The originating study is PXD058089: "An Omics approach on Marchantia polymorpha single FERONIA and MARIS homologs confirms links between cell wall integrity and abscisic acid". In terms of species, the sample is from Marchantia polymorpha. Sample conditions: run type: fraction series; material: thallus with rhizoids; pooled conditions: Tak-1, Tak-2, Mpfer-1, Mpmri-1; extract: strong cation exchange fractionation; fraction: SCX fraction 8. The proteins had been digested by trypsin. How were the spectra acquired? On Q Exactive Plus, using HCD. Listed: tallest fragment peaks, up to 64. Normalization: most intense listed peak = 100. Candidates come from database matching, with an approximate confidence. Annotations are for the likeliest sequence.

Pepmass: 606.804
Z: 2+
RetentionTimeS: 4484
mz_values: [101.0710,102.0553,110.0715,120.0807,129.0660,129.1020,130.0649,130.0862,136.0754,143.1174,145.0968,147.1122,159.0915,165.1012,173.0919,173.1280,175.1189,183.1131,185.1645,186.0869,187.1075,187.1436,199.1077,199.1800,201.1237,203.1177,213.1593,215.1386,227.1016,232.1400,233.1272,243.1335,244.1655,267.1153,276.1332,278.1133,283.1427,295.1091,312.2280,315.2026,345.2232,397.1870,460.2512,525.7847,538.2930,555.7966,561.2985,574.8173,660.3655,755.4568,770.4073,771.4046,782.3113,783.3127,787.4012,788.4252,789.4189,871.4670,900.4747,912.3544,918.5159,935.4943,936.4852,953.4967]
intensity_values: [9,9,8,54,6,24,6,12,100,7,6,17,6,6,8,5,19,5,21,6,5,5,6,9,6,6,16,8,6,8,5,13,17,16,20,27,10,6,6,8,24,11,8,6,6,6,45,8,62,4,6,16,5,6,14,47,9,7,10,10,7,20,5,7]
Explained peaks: [(175.1189, "y(1)"), (232.1400, "y(2)"), (345.2232, "y(3)"), (460.2512, "y(4)"), (561.2985, "y(5)"), (660.3655, "y(6)"), (788.4252, "y(7)"), (935.4943, "y(8)"), (278.1133, "b(3)"), (770.4073, "y(7)-H2O"), (771.4046, "y(7)-NH3"), (173.1280, "int VT-CO"), (183.1131, "int VT-H2O"), (201.1237, "int VT"), (276.1332, "int FQ"), (101.0710, "imm Q"), (120.0807, "imm F"), (136.0754, "imm Y")]
Peptide matches:
* GGYFQVTDLGR 0.99
Monoisotopic mass: 1211.5935 Da
Share of listed intensity explained: 54%
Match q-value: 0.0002
Protein match: RNA helicase (AXG93_1130s1780, A0A176VG96)
Taxon: Marchantia polymorpha
Neutral mass: 1211.593 Da
Order taken from the database: G1-Y3